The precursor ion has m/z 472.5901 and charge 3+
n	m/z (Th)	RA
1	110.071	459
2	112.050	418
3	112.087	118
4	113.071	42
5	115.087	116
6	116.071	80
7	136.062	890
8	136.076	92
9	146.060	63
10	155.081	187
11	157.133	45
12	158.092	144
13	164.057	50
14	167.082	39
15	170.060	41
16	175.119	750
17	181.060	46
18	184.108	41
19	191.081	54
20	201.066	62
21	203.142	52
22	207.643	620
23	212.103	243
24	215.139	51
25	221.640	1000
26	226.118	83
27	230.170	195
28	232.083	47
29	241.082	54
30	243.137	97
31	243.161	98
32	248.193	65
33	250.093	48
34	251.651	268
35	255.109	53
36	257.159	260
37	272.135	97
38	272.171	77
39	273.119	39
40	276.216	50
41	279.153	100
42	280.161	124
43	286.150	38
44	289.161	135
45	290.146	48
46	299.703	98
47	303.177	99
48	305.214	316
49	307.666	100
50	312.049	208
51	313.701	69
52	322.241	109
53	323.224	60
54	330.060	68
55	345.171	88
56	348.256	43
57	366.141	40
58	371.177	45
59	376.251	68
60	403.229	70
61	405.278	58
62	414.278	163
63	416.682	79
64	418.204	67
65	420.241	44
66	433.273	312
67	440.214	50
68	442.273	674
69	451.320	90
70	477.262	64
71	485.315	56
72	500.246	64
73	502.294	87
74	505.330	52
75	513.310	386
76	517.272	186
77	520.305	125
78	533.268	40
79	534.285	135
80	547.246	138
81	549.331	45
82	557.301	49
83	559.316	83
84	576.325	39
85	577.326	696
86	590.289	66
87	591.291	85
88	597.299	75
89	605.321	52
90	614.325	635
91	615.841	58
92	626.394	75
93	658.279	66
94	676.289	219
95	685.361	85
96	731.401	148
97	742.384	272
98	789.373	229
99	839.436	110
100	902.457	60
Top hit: (tmtpro)-QSGPGAPNLDR, probability 99%
PTMs: a TMTpro tag on the N-terminus; Formula: C53[13C]7H99N17[15N]2O20; Monoisotopic mass: 1414.7489 Da; Mass error: -0.3 ppm; Share of listed intensity explained: 33%; Backbone bonds with an ion: 10 of 10; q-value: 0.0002; From protein: Protein transport protein Sec16A (SEC16A, O15027); Precursor neutral mass: 1414.748 Da; Stretches of unproven order: none
Identified fragments: R-NH3 immonium (112.09), y1-NH3 (158.09), y1 (175.12), internal GPG (212.10), internal PGA (226.12), y2-H2O (272.14), y2-NH3 (273.12), y2 (290.15), tag ion (305.21), y5^2+ (307.67), y3 (403.23), a1 (405.28), b1 (433.27), internal PNLD (440.21), y4-NH3 (500.25), b2-H2O (502.29), y4 (517.27), b2 (520.31), a3 (549.33), b3-H2O (559.32), b3 (577.33), y5-NH3 (597.30), y5 (614.33), y6 (685.36), b5 (731.40), y7 (742.38), y8 (839.44)

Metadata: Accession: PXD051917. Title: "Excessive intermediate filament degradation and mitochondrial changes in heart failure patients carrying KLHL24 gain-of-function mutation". Sampled organism(s): Homo sapiens. Digestion was done with trypsin. Instrument = Orbitrap Exploris 480; fragmentation = HCD.